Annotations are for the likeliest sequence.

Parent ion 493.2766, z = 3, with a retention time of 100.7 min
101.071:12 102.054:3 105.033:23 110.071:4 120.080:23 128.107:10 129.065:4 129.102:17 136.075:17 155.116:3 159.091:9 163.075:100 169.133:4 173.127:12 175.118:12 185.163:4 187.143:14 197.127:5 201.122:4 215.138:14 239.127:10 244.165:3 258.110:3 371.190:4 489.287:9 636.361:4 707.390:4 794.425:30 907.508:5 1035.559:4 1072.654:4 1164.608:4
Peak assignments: 101.071 = imm Q, 102.054 = imm E, 120.080 = imm F, 159.091 = imm W, 173.127 = a2, 175.118 = y1, 201.122 = b2, 371.190 = internal LEQ, 489.287 = y3, 636.361 = y4, 707.390 = y5, 794.425 = y6, 907.508 = y7, 1035.559 = y8, 1164.608 = y9
Proposed peptide: VTLEQISAFWKR
ID confidence: very strong, 99%
Next best: -
Calculated monoisotopic mass: 1476.8089 Da; Error: -0.6 ppm; Share of listed intensity explained: 37%; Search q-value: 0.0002; Source protein: Transmembrane protein C16orf54 homolog (Q8C708); Position in protein: 206-217

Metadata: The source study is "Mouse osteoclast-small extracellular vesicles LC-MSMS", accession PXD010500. Organism(s): Mus musculus. Sample conditions: strain: RAW264.7; material: small extracellular vesicles from maturing osteoclasts; treatment: RANKL 100 ng/mL and M-CSF 10 ng/mL; medium: alpha-MEM with 10% FBS; extract: 100,000 g pellet, tryptic digest. The sample was digested using trypsin. The measurements were made on Q Exactive.